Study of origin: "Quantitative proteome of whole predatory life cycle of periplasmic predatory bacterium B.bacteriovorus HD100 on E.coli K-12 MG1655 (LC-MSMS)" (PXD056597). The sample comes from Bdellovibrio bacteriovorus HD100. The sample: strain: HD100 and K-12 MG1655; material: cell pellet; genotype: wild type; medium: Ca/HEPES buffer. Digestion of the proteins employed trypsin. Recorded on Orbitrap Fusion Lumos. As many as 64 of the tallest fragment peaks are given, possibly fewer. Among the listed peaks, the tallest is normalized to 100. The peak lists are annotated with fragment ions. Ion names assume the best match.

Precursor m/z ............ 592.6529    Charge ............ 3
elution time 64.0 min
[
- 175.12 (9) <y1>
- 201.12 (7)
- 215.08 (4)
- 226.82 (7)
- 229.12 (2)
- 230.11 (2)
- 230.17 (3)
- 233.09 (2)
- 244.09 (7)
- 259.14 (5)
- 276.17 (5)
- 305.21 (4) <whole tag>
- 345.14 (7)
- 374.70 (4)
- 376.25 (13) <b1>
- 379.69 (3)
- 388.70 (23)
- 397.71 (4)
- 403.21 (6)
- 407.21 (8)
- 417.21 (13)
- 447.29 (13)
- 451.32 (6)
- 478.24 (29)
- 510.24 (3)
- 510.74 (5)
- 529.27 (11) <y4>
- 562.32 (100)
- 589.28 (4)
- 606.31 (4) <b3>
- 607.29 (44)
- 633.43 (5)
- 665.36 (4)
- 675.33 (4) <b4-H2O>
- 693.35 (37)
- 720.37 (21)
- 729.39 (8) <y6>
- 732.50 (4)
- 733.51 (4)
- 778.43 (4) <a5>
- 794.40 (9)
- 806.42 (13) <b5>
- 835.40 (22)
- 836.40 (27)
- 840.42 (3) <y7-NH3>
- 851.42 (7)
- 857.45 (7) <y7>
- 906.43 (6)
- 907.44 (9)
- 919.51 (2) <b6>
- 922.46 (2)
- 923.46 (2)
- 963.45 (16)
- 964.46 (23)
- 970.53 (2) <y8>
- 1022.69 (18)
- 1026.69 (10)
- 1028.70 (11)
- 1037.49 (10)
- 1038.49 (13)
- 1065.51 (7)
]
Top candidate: [+304.2071]-ADDSLIQSLPQER (fairly confident, 90%)
Modifications: a TMTpro tag on the N-terminus
Precursor mass error: -1.0 ppm
Intensity explained: 13%
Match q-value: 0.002
Protein's organism: Bdellovibrio bacteriovorus
Further peaks fit a co-eluting peptide: [+304.2071]-AADM[+15.9949]TGADIEAMTR, 3+, precursor 591.62. Ions: y2 276.17, y3 407.21, b2 447.29, y4 478.24, b3 562.32, y5 607.29, y6 720.37, y7 835.40, y8 906.43, y9 963.45